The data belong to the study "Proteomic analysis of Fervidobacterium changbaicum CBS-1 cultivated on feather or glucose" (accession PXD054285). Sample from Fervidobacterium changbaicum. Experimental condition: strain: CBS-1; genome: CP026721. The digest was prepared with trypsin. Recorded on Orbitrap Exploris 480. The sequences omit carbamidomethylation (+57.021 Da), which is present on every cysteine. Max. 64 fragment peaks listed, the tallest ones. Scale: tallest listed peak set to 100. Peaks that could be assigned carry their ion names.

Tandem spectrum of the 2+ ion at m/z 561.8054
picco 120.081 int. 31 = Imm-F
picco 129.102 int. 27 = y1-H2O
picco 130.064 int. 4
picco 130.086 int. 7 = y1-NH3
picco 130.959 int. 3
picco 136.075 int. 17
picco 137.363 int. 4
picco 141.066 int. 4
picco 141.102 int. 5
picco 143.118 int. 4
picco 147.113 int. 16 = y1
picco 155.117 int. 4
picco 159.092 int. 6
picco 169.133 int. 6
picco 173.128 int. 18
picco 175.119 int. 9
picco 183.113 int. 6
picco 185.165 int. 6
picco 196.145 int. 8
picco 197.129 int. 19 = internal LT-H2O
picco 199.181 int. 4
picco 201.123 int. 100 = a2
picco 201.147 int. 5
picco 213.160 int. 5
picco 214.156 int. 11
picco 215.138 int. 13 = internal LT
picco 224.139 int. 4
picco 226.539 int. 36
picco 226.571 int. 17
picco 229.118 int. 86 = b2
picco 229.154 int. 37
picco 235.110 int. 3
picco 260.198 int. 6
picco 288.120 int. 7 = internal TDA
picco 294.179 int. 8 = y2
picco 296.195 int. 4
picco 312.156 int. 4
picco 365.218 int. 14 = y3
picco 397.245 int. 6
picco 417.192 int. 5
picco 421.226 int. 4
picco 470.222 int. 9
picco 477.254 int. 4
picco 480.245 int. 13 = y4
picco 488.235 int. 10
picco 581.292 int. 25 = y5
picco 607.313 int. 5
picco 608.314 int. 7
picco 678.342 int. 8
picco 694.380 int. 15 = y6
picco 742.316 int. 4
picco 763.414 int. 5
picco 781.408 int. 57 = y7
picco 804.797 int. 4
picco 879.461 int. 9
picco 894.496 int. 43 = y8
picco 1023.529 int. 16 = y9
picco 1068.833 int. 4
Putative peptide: VEISLTDAFK 99%
Mass error: -0.5 ppm
Share of listed intensity explained: 60%
Neutral mass: 1121.596 Da